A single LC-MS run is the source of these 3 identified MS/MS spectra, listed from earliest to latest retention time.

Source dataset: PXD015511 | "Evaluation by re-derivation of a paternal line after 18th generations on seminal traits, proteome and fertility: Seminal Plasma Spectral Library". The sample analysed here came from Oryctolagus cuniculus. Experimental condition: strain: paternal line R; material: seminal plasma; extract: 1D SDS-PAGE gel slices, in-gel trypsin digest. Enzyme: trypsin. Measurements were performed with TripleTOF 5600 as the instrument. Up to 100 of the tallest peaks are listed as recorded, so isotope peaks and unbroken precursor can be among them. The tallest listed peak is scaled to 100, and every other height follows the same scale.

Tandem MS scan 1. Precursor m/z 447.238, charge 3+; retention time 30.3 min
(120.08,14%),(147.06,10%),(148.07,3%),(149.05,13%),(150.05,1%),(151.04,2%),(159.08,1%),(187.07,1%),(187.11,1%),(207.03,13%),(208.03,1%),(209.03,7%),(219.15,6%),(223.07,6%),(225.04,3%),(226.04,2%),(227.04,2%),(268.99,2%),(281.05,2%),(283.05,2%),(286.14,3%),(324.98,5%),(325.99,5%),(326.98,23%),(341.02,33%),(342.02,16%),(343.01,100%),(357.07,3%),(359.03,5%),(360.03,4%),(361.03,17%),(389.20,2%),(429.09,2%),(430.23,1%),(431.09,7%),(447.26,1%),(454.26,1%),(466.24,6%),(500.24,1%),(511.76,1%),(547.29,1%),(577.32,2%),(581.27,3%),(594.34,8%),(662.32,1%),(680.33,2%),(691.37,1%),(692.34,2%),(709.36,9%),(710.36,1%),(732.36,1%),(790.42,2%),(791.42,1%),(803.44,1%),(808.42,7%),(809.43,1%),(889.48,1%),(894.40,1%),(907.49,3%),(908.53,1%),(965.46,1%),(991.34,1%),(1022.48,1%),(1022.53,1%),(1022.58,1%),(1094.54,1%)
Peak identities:
y5: 594.34
y6: 709.36
y7: 808.42
y8: 907.49
y8++: 454.26
y9: 1022.53
y9++: 511.76
y10++: 547.29
y4-NH3: 430.23
y5-NH3: 577.32
y6-NH3: 692.34
y7-H2O: 790.42
y8-H2O: 889.48
a2: 219.15
Imm-F: 120.08
y6 M+1: 710.36
y7-H2O M+1: 791.42
Assignment: FVADVVDFRGSK, 0.90
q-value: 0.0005
Source protein: Galectin-3-binding protein (LGALS3BP, G1TFU9)
Residues: 577-588

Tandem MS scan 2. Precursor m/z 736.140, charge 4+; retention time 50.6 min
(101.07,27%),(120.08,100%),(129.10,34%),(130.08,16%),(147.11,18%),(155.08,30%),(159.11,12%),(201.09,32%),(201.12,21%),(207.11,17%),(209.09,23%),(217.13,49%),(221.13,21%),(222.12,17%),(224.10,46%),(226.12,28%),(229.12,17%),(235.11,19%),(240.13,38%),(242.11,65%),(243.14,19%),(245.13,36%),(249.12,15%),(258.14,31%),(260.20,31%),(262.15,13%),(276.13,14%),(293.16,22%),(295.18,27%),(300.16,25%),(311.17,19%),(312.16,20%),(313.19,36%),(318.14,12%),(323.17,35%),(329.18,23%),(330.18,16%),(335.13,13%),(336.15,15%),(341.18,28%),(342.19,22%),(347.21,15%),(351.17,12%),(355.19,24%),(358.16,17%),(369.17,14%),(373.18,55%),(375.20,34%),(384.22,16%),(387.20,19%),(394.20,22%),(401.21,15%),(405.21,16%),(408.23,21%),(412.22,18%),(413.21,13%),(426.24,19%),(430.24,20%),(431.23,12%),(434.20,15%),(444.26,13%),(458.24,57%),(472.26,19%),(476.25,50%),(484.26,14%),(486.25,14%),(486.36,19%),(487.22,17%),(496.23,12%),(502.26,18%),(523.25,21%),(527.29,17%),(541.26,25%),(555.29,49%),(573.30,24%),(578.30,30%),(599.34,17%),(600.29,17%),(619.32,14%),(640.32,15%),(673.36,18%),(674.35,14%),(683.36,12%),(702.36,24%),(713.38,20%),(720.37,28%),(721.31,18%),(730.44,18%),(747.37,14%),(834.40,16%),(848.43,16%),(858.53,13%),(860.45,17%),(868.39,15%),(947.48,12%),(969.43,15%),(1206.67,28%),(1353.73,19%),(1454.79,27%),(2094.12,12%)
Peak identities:
y1: 147.11
y2: 260.20
y4: 486.36
y6: 730.44
y7: 858.53
y10: 1206.67
y11: 1353.73
y12: 1454.79
y19: 2094.12
b2: 258.14
b3: 329.18
b4: 476.25
b5: 573.30
b6: 720.37
b7: 848.43
y1-H2O: 129.10
y1-NH3: 130.08
b2-H2O: 240.13
b3-H2O: 311.17
b3-NH3: 312.16
b4-H2O: 458.24
b5-H2O: 555.29
b6-H2O: 702.36
internal PGS-H2O: 224.10
internal PGS: 242.11
internal VAE: 300.16
internal PGSV: 341.18
internal KAF: 347.21
internal EDL: 358.16
internal PFQ: 373.18
internal AEVT: 401.21
internal PGSVA: 412.22
internal KAFP: 444.26
internal KEDL: 486.25
internal NKED: 487.22
internal PGSVAE: 541.26
Imm-Q: 101.07
Imm-F: 120.08
Assignment: EKAFPFQPGSVAEVTFSFNKEDLLIK, 0.99
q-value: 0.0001
Source protein: Galectin (LGALS1, G1TPZ1)
Residues: 74-99

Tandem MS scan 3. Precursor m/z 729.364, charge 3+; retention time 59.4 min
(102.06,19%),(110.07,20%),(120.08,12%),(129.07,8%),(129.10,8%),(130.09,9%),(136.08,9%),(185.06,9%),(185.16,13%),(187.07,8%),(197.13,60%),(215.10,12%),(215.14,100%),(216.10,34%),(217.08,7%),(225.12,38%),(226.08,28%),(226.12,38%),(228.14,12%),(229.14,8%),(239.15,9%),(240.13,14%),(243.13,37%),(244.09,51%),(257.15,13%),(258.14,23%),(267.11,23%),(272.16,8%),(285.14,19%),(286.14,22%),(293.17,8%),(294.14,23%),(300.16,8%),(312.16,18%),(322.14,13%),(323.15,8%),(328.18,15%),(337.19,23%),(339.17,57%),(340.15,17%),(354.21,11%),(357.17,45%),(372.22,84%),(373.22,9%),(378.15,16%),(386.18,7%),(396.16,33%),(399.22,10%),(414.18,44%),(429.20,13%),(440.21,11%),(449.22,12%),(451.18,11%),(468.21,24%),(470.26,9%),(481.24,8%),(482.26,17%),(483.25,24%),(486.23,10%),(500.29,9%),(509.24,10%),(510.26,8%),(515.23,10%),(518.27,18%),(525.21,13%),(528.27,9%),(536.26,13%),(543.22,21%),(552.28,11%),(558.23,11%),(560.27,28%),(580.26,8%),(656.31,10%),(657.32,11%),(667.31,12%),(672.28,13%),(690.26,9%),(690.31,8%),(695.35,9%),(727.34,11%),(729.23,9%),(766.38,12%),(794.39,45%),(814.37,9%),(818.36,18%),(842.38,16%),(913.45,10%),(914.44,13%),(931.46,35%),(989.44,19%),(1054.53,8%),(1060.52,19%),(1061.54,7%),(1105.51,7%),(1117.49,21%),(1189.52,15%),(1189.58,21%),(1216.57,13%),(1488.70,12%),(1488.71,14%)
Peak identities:
y3: 372.22
y4: 500.29
y7: 931.46
y8: 1060.52
y9: 1189.58
y12: 1488.71
y13++: 794.39
b2: 243.13
b3: 357.17
y1-H2O: 129.10
y1-NH3: 130.09
y2-NH3: 258.14
y3-H2O: 354.21
y4-NH3: 483.25
y7-NH3: 914.44
b2-H2O: 225.12
b3-H2O: 339.17
b3-NH3: 340.15
b4-H2O: 468.21
a1: 102.06
a2: 215.14
internal VDA: 286.14
internal LVD: 328.18
internal LVDA: 399.22
internal DAIE: 429.20
internal LNEL: 470.26
internal EEHF: 543.22
Imm-H: 110.07
Imm-F: 120.08
Assignment: ELNELVDAIEEHFFQPQK, 0.99
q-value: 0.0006
Source protein: Phosphoglucomutase 2 (PGM2, G1T616)
Residues: 731-748